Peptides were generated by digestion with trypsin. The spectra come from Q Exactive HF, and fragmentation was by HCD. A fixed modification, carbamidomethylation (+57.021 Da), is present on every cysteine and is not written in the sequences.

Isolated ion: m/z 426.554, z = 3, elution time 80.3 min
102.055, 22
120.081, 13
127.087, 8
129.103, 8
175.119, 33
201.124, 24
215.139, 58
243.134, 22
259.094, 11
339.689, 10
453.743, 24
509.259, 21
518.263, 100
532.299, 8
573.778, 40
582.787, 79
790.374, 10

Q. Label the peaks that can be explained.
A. y(1) at 175.119, y(5)^2 at 339.689, y(7)^2 at 453.743, y(8)^2 at 518.263, y(9)^2 at 582.787, b(2) at 243.134, y(4)-NH3 at 532.299, y(8)-H2O^2 at 509.259, y(9)-H2O^2 at 573.778, a(2) at 215.139, EE internal at 259.094, E immonium at 102.055, F immonium at 120.081

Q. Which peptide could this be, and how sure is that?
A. LEEVEEAFRR
ID confidence: 0.99

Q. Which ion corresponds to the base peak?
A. m/z 518.263 is due to y(8)^2, that is, the last 8 residues (EVEEAFRR), charge 2+.

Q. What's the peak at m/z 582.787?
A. Assignment for m/z 582.787: y(9)^2, i.e. the last 9 residues (EEVEEAFRR), charge 2+.

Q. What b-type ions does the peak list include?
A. b2.

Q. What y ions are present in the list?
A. y1, y5, y7, y8 and y9.